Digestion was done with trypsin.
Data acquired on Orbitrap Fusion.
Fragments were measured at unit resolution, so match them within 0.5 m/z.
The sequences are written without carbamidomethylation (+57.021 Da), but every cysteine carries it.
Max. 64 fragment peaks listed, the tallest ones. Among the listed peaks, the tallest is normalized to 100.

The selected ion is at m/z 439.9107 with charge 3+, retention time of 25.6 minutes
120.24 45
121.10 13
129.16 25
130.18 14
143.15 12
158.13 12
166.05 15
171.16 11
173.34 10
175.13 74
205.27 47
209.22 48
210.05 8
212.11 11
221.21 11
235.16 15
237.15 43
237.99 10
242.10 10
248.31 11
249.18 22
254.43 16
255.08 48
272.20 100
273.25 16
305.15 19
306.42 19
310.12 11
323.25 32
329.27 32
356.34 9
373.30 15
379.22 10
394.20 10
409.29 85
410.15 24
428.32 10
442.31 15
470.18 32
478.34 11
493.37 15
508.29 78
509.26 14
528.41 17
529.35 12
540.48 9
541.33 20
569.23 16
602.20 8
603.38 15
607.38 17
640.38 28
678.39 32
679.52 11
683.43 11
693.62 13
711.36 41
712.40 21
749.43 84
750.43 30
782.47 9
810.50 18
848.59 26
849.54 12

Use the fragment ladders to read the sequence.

Precursor m/z 439.9107 at 3+ works out to 1316.710 Da neutral mass.

For the y series, read from the C-terminus and start from water plus a proton (19.018):
y1 175.13: +156.11 = R
y2 272.20: +97.07 = P
y3 409.29: +137.09 = H
y4 508.29: +99.00 = V
y5 607.38: +99.09 = V
y6 678.39: +71.01 = A
y7 749.43: +71.04 = A
y8 848.59: +99.16 = V
Step from the last y ion to MH+: 469.13 = an open gap

b series, reading in from the N-terminus, initial value a proton (1.007):
b? 470.18: +469.17 = an open gap
b? 569.23: +99.05 = V
b? 640.38: +71.15 = A
b? 711.36: +70.98 = A
b? 810.50: +99.14 = V

What the steps support is {469.17}VAAVVHPR; they leave the rest open.

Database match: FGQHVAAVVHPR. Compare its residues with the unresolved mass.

FGQH weighs 469.207, for the gap of 469.17.
The peptide's calculated mass is 1316.710 Da.

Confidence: 0.99
Identified fragments: 120.24: imm(F), 158.13: y_1-17, 175.13: y_1, 205.27: y_3^2 or b_2, 272.20: y_2, 305.15: a_3, 329.27: y_9^3, 356.34: b_7^2, 409.29: y_3, 410.15: y_3 isotope, 470.18: b_4, 493.37: y_9^2, 508.29: y_4, 509.26: y_4 isotope, 541.33: a_5, 569.23: b_5, 607.38: y_5, 640.38: b_6, 678.39: y_6, 679.52: y_6 isotope, 711.36: b_7, 712.40: b_7 isotope, 749.43: y_7, 750.43: y_7 isotope, 810.50: b_8, 848.59: y_8, 849.54: y_8 isotope